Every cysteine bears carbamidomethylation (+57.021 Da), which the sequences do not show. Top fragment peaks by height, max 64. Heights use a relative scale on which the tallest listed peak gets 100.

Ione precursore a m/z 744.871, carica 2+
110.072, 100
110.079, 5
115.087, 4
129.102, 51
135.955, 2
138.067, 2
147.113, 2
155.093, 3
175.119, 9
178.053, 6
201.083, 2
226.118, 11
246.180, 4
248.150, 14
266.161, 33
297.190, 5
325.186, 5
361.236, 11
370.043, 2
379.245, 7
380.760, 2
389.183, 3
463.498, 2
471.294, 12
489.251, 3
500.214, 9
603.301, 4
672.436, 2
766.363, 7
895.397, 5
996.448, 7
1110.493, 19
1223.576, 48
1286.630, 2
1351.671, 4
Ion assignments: 175.119: y(1) +R | 489.251: y(3) +QW | 603.301: y(4) +N | 766.363: y(5) +Y | 895.397: y(6) +E | 996.448: y(7) +T | 1110.493: y(8) +N | 1223.576: y(9) +L | 1351.671: y(10) +K | 266.161: b(2) +HK | 379.245: b(3) +L | 248.150: b(2)-H2O | 361.236: b(3)-H2O | 110.072: Imm-H
Match: HKLNTEYNQWR
Estimated confidence: confident
Mods: none
Formula: C66H97N21O19
Theoretical neutral mass: 1487.7270 Da
Measured neutral mass: 1487.727 Da
Order not fixed by the main ion series: Q9-W10

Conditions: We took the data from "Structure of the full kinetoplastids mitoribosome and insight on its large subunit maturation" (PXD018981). The study's record names Leishmania tarentolae and Trypanosoma cruzi cruzi. Protein cleavage by trypsin. Mass spectrometer Q Exactive, fragmentation HCD.